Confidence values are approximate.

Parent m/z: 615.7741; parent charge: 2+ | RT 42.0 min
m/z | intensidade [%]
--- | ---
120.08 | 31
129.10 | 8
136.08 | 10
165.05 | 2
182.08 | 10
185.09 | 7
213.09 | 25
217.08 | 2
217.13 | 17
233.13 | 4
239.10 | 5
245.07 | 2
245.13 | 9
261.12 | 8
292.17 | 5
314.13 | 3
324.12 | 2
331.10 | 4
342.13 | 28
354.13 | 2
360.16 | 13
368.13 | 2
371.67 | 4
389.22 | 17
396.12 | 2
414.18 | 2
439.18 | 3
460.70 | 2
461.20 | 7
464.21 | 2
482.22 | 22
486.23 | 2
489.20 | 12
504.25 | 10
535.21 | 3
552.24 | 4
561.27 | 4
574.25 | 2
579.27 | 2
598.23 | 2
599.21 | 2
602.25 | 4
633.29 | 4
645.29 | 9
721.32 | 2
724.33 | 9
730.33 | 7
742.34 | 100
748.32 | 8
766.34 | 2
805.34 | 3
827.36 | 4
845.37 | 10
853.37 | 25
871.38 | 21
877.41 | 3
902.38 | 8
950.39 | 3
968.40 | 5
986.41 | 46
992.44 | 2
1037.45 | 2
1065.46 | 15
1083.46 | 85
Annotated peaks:
y1: 182.08
y2: 239.10
y3: 354.13
y4: 482.22
y5: 645.29
y6: 742.34
y6^2: 371.67
y7: 871.38
y8: 986.41
y9: 1083.46
b2: 245.13
b3: 360.16
b4: 489.20
b7: 877.41
b8: 992.44
y4-H2O: 464.21
y6-H2O: 724.33
y7-H2O: 853.37
y8-H2O: 968.40
y9-H2O: 1065.46
a2: 217.13
a4: 461.20
int PD-CO: 185.09
int PD: 213.09
int PY-CO: 233.13
int PY: 261.12
int YK: 292.17
int PDE-H2O: 324.12
int PDE: 342.13
int PYK: 389.22
int PDEP: 439.18
int PYKD: 504.25
int PYKDG: 561.27
int PDEPY: 602.25
imm Y: 136.08
Suggested sequence: FPDEPYKDGY - confident
Theoretical neutral mass: 1229.5241 Da | Share of listed intensity explained: 81% | Protein: Ufm1-specific protease 2 (UFSP2, Q9NUQ7) | Protein's organism: Homo sapiens | Neutral mass: 1229.534 Da

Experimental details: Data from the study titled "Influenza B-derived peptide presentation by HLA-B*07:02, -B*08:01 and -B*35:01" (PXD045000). Sample origin: Homo sapiens. Conditions of this sample: strain: C1R.B*35:01; material: B-lymphoblastoid cells; genotype: transfected with HLA-B*35:01; treatment: uninfected; extract: HLA class I peptides immunopurified with W6/32 antibody; fraction: pool 5. No protease was used to prepare these peptides. MS used: Q Exactive.